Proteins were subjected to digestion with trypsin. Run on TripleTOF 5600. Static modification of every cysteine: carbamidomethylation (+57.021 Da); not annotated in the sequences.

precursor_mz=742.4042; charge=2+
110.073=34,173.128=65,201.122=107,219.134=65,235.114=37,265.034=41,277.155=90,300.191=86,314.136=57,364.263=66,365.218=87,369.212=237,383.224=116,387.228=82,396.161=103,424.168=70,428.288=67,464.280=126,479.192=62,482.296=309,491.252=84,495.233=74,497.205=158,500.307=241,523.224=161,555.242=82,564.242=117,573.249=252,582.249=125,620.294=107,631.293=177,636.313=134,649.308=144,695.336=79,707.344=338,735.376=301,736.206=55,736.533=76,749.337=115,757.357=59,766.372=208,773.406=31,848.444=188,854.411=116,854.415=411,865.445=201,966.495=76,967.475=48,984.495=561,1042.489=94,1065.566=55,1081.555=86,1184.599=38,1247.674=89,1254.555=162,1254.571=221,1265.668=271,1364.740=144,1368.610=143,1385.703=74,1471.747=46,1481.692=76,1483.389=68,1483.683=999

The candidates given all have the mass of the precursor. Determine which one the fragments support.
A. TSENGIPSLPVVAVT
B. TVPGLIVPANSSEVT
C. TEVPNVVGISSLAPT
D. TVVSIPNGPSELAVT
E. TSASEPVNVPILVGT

D, peptide TVVSIPNGPSELAVT.

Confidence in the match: near certain
Fragment matches: 173.128 -> a2, 201.122 -> b2, 219.134 -> y2, 300.191 -> b3, 314.136 -> int. PSE, 369.212 -> b4-H2O, 387.228 -> b4, 482.296 -> b5-H2O, 500.307 -> b5, 582.249 -> int. PNGPSE, 773.406 -> y8, 848.444 -> b9-NH3, 966.495 -> y10-H2O, 967.475 -> y10-NH3, 984.495 -> y10, 1081.555 -> b11, 1184.599 -> y12, 1247.674 -> b13-H2O, 1265.668 -> b13, 1364.740 -> b14